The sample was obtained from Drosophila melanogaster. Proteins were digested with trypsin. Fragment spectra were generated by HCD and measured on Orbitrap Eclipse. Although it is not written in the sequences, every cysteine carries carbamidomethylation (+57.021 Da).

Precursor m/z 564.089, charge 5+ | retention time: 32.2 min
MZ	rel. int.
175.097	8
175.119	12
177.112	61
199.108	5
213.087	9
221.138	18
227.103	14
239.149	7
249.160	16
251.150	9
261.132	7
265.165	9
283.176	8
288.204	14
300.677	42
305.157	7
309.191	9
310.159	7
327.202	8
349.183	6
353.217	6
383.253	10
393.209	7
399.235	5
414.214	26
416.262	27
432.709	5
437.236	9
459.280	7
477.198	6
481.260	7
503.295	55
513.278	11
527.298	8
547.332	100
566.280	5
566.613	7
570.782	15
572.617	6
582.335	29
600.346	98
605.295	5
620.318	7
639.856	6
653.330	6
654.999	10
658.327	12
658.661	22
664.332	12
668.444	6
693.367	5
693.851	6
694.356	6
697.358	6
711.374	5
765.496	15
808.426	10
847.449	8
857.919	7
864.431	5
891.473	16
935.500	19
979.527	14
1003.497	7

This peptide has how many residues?
Residues: 23.

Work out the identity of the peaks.
175.12 (y1+ +R) | 288.20 (y2+ +I) | 416.26 (y3+ +Q) | 503.30 (y4+ +S) | 600.35 (y5+ +P) | 300.68 (y5++) | 414.21 (b3+ +LYH) | 527.30 (b4+ +L) | 1003.50 (b8+) | 570.78 (b9++ +H) | 620.32 (b10++ +V) | 693.85 (b11++ +F) | 664.33 (b16+++) | 399.24 (y3-NH3+) | 582.34 (y5-H2O+) | 711.37 (y6-H2O+) | 808.43 (y7-H2O+) | 249.16 (a2+) | 199.11 (internal TP) | 213.09 (internal PD) | 227.10 (internal PE) | 251.15 (internal HL) | 477.20 (internal PDYT) | 694.36 (b11++ iso1)

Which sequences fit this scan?
LYHLSQFNHVFKPDYTPEPSQIR (confidence 99%)

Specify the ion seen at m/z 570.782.
m/z 570.782 is labelled b9++, which refers to the first 9 residues (LYHLSQFNH), charge 2+.